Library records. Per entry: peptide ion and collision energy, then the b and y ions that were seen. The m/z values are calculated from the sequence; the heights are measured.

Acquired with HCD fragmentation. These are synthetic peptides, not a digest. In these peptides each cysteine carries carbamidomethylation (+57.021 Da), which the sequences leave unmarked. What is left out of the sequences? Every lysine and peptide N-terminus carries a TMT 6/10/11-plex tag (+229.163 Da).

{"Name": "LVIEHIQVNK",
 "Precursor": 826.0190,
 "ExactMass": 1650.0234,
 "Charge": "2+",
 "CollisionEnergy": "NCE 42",
 "MZ": [343.254,376.276,411.258,442.323,490.319,555.407,589.387,638.385,684.449,717.446,821.508,830.530,934.592,967.589,1062.651,1096.631,1161.719,1209.715],
 "ab": [1.00,0.23,0.07,0.88,0.31,0.33,0.19,0.01,0.55,0.23,0.28,0.11,0.07,0.06,0.05,0.03,0.01,0.02],
 "annotation": ["b1","y1","b5++","b2","y2","b3","y3","b9++","b4","y4","b5","y5","b6","y6","b7","y7","b8","y8"]}

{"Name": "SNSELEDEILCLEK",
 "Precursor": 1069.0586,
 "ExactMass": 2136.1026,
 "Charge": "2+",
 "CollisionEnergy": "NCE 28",
 "MZ": [317.202,376.276,431.245,505.318,518.277,618.402,647.320,760.404,778.433,889.446,891.517,1246.600,1248.671,1359.684,1377.713,1490.797,1519.715,1761.841],
 "ab": [0.22,1.00,0.18,0.43,0.17,0.39,0.58,0.46,0.74,0.47,0.57,0.48,0.38,0.33,0.19,0.21,0.11,0.07],
 "annotation": ["b1","y1","b2","y2","b3","y3","b4","b5","y4","b6","y5","b9","y8","b10","y9","y10","b11","b13"]}

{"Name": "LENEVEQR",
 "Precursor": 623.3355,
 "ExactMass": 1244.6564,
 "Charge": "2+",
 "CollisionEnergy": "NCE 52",
 "MZ": [175.119,303.178,343.254,432.220,472.297,531.289,586.340,660.331,715.382,774.374,814.451,903.417],
 "ab": [1.00,0.79,0.54,0.07,0.73,0.11,0.73,0.03,0.47,0.04,0.03,0.02],
 "annotation": ["y1","y2","b1","y3","b2","y4","b3","y5","b4","y6","b5","y7"]}

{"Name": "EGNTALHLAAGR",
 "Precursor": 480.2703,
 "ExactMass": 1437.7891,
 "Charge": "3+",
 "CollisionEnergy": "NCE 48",
 "MZ": [175.119,232.140,303.178,312.682,359.213,374.215,416.234,487.299,530.277,604.335,624.358,631.325,702.362,737.442,808.479,815.446],
 "ab": [0.44,0.11,0.17,0.06,0.33,0.78,0.34,0.76,0.97,0.17,0.23,1.00,0.61,0.06,0.02,0.15],
 "annotation": ["y1","y2","y3","y6++","b1","y4","b2","y5","b3","b10++","y6","b4","b5","y7","y8","b6"]}

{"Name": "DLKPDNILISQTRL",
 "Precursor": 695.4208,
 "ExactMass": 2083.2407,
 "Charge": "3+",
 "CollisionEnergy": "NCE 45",
 "MZ": [132.102,288.203,345.197,389.251,408.273,456.800,458.281,514.313,517.309,571.335,604.341,627.877,684.419,717.425,740.961,813.991,815.539,830.509,943.594,1027.619,1057.636,1141.662,1172.663,1269.716],
 "ab": [0.02,0.07,1.00,0.05,0.26,0.01,0.24,0.63,0.03,0.57,0.16,0.20,0.10,0.13,0.01,0.01,0.02,0.09,0.02,0.01,0.12,0.01,0.01,0.09],
 "annotation": ["y1","y2","b1","y3","b3++","b4++","b2","b5++","y4","b6++","y5","b7++","b8++","y6","b9++","y12++","b3","y7","y8","b5","y9","b6","y10","y11"]}